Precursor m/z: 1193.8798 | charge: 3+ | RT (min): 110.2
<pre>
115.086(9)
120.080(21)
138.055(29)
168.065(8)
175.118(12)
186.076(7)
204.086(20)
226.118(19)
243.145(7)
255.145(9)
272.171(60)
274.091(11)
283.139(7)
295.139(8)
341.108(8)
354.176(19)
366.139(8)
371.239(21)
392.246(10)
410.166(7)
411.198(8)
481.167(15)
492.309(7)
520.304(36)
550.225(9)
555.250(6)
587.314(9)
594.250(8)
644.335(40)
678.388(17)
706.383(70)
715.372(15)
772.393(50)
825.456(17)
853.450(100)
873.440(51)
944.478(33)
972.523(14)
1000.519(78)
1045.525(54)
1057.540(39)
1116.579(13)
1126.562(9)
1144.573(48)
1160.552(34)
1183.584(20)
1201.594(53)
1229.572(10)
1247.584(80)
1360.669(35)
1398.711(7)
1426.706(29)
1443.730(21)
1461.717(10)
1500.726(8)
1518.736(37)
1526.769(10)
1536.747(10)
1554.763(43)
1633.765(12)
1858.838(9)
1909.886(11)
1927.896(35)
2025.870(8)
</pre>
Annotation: [(175.118, "y1 +R"), (272.171, "y2 +P"), (371.239, "y3 +V"), (587.314, "y5 +SE"), (644.335, "y6 +G"), (715.372, "y7 +A"), (772.393, "y8 +G"), (873.440, "y9 +T"), (944.478, "y10 +A"), (1045.525, "y11 +T"), (1160.552, "y12 +D"), (1247.584, "y13 +S"), (1360.669, "y14 +L"), (1461.717, "y15 +T"), (1518.736, "y16 +G"), (1633.765, "y17 +D"), (2025.870, "y20 +PS[+79.9663]Q"), (392.246, "b1 +[+304.2071]-S"), (520.304, "b3 +GA"), (706.383, "b4 +W"), (853.450, "b5 +F"), (1000.519, "b6 +F"), (1057.540, "b7 +G"), (1144.573, "b8 +S"), (1201.594, "b9 +G"), (1426.706, "b11 +PQ"), (1554.763, "b12 +Q"), (255.145, "y2-NH3"), (1229.572, "y13-H2O"), (1500.726, "y16-H2O"), (1927.896, "y20-H3PO4"), (1126.562, "b8-H2O"), (1183.584, "b9-H2O"), (1536.747, "b12-H2O"), (492.309, "a3"), (678.388, "a4"), (825.456, "a5"), (972.523, "a6"), (1116.579, "a8"), (1398.711, "a11"), (1526.769, "a12"), (226.118, "int PQ"), (283.139, "int GPQ"), (354.176, "int PQQ"), (411.198, "int GPQQ"), (120.080, "imm(F)")]
Best hit: [+304.2071]-SGAWFFGSGPQQPS[+79.9663]QDGTLSDTATGAGSEVPR
Posterior probability: 0.99
Modifications: a TMTpro tag on the N-terminus and phosphorylation on S14; Calculated mass: 3578.6276 Da; Precursor error: -2.8 ppm; Intensity explained: 87%; Backbone bonds with an ion: 26 of 31; Protein's organism: Rattus norvegicus; Neutral mass: 3578.618 Da; Order not fixed by the main ion series: G2-A3, P10-Q11, P13-Q15, S28-E29

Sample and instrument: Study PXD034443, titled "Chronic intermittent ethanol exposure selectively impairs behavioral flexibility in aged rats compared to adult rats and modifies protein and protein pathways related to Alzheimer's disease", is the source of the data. This one is from Rattus norvegicus. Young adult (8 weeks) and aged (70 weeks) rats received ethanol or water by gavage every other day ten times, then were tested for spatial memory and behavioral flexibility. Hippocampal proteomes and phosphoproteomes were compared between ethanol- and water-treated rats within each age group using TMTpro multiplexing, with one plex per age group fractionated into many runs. The sample: material: hippocampus; time: aged (70 weeks old at start); extract: phosphopeptide enrichment; tmt mix: ethanol gavage and water gavage rats; fraction: 5. Peptides were produced with trypsin as the protease. Instrument = Q Exactive HF.